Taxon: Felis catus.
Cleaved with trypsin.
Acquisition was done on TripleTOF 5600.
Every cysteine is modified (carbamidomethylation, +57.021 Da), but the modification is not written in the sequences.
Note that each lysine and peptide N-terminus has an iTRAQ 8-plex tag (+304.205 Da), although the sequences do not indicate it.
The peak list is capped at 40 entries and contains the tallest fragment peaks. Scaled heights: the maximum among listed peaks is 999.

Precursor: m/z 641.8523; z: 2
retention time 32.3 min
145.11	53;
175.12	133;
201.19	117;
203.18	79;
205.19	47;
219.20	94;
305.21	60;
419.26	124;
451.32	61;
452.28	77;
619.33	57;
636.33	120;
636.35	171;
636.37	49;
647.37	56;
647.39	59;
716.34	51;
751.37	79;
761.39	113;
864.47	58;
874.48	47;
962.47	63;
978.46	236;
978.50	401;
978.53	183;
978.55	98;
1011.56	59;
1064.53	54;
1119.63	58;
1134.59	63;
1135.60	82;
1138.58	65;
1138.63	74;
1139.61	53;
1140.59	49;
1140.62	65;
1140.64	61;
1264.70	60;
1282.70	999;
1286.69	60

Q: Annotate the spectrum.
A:
mz,ion
175.12,y1
305.21,cleaved tag
419.26,b1
619.33,y5-NH3
636.35,y5
647.37,b3
751.37,y6
864.47,y7
1282.70,parent

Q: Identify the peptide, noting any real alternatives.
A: NIDNFLSR 95%

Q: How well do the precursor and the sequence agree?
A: The expected m/z is 641.8565, making the error -6.5 ppm.

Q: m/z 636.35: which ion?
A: Peak at m/z 636.35, assigned y5: the last 5 residues (NFLSR), charge 1+.